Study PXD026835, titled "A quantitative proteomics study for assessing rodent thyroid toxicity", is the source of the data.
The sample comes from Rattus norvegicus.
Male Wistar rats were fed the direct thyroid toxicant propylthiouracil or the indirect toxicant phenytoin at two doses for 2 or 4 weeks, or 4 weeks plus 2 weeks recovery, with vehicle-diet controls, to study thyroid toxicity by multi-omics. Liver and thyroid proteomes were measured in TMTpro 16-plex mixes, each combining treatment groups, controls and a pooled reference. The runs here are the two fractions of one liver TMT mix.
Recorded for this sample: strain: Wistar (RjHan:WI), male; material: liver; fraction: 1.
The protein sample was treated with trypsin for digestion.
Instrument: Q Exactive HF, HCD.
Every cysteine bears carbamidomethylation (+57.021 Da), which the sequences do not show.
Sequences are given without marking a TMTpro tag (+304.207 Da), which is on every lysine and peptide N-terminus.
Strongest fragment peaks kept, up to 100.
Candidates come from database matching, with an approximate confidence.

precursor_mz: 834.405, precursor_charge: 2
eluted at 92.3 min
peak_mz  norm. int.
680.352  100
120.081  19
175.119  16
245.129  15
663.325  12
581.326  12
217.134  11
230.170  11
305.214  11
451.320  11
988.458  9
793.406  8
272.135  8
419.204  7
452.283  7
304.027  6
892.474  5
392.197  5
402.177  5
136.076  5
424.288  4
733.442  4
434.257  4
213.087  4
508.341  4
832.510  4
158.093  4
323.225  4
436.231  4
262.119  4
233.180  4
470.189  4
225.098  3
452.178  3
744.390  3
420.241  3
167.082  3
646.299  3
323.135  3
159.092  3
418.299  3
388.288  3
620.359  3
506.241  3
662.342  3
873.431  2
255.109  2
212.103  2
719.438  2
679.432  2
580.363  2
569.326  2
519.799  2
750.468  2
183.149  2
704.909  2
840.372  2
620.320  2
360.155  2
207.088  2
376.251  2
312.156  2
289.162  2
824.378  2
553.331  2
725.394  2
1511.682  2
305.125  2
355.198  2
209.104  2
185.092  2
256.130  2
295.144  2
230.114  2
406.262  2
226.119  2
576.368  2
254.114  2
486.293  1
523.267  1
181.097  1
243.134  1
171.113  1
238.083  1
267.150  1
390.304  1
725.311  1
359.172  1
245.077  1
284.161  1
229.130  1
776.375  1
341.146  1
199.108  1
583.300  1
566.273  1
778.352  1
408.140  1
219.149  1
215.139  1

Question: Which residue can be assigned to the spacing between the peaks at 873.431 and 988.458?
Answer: That is a gap of 115.027, so it matches aspartate (D) (residue mass 115.027).

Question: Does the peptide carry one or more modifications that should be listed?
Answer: The answer is no.

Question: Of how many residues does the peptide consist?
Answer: Residue count: 10.

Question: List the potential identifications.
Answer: FEYEDPFFNR
Conf.: 99%
Other contenders: none found

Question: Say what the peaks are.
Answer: y1+ at 175.119, y2+ at 289.162, y3+ at 436.231, y4+ at 583.300, y5+ at 680.352, b1+ at 452.283, b2+ at 581.326, b3+ at 744.390, b4+ at 873.431, b5+ at 988.458, y1-NH3+ at 158.093, y2-NH3+ at 272.135, y3-NH3+ at 419.204, y4-NH3+ at 566.273, y5-NH3+ at 663.325, y6-NH3+ at 778.352, a1+ at 424.288, a2+ at 553.331, int(DP-CO) at 185.092, int(DP) at 213.087, int(PF-CO) at 217.134, int(ED) at 245.077, int(PF) at 245.129, int(FN) at 262.119, int(FF-CO) at 267.150, int(FF) at 295.144, int(DPF) at 360.155, int(PFF) at 392.197, int(YED) at 408.140, int(PFFN) at 506.241, immonium F at 120.081, immonium Y at 136.076, whole tag at 305.214

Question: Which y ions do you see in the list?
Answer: y1, y2, y3, y4 and y5.